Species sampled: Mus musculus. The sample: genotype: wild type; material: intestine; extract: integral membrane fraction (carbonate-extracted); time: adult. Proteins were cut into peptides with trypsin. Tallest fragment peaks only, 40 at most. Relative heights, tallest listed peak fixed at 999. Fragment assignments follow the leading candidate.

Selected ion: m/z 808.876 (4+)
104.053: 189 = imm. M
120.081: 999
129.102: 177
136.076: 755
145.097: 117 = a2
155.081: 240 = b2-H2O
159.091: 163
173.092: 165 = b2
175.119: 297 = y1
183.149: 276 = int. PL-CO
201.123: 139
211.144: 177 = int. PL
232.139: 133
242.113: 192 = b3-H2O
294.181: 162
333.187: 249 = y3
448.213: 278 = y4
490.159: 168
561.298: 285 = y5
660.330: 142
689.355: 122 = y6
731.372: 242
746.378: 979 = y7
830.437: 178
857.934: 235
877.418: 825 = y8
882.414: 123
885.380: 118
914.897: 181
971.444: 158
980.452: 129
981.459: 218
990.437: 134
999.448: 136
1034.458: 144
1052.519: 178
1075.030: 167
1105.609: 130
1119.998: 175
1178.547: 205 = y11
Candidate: ATSPLTSSTSDSQDLDLAILDSVMGQLDASR plus a calcium ion in place of two protons (+37.947 Da), site not determined
ID confidence: 40%
Could also be: another sequence or form - 60%